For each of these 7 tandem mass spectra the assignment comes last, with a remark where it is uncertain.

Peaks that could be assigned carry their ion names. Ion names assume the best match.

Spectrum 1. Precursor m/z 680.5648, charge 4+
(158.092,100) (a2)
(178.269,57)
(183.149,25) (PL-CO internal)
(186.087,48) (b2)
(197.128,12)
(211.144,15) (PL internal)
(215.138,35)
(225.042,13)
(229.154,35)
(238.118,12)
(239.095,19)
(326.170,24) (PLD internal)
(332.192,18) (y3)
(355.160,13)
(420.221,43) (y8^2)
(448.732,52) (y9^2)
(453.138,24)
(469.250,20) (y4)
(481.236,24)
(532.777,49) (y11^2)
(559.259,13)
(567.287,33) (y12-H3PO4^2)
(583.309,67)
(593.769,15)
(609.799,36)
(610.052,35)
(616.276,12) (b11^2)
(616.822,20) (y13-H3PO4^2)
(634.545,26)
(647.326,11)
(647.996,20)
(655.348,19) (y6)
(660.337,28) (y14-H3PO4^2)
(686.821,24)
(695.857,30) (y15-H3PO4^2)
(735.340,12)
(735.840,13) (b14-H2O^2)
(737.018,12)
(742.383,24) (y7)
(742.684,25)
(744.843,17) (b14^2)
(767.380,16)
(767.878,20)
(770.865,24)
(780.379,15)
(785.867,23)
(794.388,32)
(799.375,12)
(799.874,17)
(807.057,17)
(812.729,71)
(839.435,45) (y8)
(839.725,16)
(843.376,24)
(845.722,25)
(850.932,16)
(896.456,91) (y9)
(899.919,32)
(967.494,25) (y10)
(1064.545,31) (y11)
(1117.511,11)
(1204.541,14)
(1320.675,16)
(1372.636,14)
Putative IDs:
1. NAPLDSKDENFASVS(ph)PAGPSSVHNAK (prob. 98%)
Theoretical neutral mass: 2718.2287 Da | Intensity explained: 45% | Residues the ladder does not order: N1-A2, P3-F11, A12-V14, S21-V22, N24-K26

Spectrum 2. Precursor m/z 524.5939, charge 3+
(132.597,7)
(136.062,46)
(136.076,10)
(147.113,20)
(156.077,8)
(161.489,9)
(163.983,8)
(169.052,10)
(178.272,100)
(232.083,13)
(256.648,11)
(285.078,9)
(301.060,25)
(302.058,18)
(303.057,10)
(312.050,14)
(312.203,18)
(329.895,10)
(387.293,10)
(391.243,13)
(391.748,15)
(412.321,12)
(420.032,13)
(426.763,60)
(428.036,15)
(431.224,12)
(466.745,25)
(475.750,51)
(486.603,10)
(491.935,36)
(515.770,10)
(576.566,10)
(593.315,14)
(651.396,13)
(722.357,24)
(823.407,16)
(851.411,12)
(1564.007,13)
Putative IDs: no reliable match

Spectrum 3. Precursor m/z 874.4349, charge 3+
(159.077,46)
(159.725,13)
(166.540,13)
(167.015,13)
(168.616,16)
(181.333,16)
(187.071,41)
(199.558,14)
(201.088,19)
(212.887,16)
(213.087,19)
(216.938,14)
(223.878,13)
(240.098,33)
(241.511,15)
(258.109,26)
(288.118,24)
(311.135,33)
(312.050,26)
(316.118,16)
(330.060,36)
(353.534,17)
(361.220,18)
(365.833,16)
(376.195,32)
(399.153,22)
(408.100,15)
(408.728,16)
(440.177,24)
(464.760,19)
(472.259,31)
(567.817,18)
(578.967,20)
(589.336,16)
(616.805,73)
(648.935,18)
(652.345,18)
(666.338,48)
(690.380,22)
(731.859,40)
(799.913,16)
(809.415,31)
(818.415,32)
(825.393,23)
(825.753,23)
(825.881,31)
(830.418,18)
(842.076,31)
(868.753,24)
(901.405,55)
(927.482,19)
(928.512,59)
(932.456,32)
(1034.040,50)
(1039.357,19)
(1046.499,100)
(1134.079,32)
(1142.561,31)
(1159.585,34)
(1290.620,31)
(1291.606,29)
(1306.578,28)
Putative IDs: no reliable match

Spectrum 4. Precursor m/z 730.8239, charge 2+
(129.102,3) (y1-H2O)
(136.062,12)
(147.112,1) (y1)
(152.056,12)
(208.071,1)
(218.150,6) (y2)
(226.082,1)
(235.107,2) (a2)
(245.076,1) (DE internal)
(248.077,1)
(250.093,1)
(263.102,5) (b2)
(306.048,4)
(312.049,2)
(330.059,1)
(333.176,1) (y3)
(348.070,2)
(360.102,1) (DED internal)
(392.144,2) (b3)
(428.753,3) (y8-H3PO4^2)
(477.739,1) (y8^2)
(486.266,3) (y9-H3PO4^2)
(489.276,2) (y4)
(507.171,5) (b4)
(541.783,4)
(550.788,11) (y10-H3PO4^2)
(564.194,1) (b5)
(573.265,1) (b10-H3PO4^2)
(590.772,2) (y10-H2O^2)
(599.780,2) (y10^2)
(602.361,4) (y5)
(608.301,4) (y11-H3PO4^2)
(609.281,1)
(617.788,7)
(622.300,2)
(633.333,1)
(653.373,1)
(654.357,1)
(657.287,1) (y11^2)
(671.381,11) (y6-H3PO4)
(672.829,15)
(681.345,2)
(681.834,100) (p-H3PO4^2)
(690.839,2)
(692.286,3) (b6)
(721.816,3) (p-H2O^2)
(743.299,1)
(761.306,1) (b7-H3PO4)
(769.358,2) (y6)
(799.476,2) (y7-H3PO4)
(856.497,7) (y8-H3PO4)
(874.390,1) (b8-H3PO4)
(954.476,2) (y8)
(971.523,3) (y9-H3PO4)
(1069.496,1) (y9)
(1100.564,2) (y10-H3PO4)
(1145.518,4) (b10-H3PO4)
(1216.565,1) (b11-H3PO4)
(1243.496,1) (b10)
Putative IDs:
1. FDEDGKS(ph)IRDAK (prob. 99%)
Theoretical neutral mass: 1459.6344 Da | Intensity explained: 73% | Residues the ladder does not order: none

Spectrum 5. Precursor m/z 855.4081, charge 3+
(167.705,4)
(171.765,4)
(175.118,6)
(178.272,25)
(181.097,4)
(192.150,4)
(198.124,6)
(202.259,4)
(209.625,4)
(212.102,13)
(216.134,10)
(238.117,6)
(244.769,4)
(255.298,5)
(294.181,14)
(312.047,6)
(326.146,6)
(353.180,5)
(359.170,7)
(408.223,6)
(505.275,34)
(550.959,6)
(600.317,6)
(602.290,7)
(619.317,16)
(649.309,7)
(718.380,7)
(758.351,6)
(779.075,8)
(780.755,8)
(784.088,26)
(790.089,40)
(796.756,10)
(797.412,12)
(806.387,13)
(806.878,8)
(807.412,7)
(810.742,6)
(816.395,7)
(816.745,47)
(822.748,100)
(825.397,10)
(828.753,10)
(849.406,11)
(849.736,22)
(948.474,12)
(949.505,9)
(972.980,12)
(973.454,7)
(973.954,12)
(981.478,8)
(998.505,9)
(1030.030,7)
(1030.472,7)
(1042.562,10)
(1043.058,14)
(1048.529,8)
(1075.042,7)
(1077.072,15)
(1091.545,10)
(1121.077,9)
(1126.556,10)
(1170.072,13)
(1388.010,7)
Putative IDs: no peptide assigned

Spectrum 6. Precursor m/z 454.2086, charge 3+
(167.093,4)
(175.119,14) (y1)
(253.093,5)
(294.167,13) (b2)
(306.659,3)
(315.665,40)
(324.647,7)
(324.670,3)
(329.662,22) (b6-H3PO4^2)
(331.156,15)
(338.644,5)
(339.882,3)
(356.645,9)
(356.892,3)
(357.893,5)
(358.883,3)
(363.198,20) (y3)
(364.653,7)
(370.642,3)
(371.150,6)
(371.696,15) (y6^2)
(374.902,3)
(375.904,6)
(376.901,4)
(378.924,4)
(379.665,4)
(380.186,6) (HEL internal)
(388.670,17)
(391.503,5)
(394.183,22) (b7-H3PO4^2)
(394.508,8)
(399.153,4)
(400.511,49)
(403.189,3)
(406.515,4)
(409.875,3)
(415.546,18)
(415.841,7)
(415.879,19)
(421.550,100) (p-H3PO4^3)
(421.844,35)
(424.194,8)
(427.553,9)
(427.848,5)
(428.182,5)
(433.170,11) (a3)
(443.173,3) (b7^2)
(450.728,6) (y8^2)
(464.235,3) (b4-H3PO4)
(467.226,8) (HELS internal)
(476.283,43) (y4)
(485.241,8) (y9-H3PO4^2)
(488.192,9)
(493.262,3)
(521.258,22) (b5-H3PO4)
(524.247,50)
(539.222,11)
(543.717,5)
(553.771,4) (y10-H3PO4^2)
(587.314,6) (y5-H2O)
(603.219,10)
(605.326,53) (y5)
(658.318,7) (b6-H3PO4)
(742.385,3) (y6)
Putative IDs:
1. RHS(ph)TGHELSTR (prob. 65%)
2. RHST(ph)GHELSTR (prob. 35%)

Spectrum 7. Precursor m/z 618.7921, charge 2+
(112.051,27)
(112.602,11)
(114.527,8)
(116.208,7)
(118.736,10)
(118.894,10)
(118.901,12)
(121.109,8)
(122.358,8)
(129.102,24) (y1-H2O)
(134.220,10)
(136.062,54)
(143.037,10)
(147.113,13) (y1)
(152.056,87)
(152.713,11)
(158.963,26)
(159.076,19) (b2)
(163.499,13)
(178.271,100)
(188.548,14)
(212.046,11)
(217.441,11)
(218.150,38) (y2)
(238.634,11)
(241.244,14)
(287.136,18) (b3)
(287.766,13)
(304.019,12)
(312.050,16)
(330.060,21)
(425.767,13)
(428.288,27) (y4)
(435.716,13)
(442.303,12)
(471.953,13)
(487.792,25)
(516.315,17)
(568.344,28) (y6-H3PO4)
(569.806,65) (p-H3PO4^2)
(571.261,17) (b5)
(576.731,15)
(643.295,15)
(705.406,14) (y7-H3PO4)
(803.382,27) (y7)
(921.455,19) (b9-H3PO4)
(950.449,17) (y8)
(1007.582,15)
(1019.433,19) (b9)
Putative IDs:
1. SAQFHAS(ph)PIAK (prob. 99%)
Theoretical neutral mass: 1235.5700 Da | Intensity explained: 34% | Residues the ladder does not order: S1-A2, A6-S7, P8-I9

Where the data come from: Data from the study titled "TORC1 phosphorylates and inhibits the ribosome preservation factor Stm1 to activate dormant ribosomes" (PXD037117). The study's record names Saccharomyces cerevisiae and Homo sapiens. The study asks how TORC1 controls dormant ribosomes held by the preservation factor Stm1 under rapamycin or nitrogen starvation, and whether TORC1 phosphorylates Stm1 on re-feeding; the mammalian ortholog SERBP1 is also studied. What were the spectra measured on? Orbitrap Fusion Lumos.